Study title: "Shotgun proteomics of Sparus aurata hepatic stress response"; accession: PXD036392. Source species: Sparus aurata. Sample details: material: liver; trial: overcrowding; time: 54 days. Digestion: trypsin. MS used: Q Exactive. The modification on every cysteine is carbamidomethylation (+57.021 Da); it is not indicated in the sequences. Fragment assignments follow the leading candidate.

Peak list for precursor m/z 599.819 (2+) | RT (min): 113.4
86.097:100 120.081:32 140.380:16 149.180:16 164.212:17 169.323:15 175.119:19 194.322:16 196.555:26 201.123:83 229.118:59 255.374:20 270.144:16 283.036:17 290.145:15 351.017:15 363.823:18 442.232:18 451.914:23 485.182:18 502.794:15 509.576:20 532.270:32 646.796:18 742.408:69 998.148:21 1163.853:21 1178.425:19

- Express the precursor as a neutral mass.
  Result 1197.623 Da; calc: (m/z − 1.00728) × 2.

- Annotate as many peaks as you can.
  y1 = 175.119 | y2 = 290.145 | y4 = 532.270 | y6 = 742.408 | b2 = 229.118 | a2 = 201.123 | imm(L/I) = 86.097

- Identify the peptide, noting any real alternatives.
  DLLDPIIEDR
Probability correct: 0.99
Not ruled out: none found

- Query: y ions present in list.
  y1, y2, y4 and y6.

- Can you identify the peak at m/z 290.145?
  m/z 290.145, ion y2, the last 2 residues (DR), charge 1+.

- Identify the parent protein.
  creatine kinase (CKB, A0A671XBF3), residues 93 to 102.